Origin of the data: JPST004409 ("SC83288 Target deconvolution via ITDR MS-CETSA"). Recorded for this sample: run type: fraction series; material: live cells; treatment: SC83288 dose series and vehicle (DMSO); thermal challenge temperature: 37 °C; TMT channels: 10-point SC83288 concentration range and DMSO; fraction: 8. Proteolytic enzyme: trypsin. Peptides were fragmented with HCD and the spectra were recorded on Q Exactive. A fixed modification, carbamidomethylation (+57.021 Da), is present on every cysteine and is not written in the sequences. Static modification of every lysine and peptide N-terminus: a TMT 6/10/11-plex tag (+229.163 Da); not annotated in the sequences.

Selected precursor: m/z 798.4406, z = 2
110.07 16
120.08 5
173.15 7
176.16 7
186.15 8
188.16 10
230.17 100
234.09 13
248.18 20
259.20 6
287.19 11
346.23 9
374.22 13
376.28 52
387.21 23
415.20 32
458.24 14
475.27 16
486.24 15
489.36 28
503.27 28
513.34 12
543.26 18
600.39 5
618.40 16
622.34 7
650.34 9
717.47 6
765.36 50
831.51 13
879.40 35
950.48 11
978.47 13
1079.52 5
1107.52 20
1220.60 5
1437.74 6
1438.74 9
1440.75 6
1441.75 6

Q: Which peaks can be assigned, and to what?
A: y1 +K at 376.28, y2 +L at 489.36, y3 +E at 618.40, y4 +V at 717.47, y5 +N at 831.51, b1 +G at 287.19, b2 +S at 374.22, b3 +E at 503.27, b4 +F at 650.34, b5 +D at 765.36, b6 +N at 879.40, b7 +V at 978.47, b8 +E at 1107.52, b9 +L at 1220.60, y3-H2O at 600.39, a1 at 259.20, a2 at 346.23, a3 at 475.27, a4 at 622.34, a7 at 950.48, a8 at 1079.52, F immonium at 120.08, cleaved tag at 230.17

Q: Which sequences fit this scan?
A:
  GSEFDNVELK: secure

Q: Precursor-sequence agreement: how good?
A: Error +3.6 ppm vs. calculated m/z 798.4377.

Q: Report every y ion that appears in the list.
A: y1, y2, y3, y4 and y5.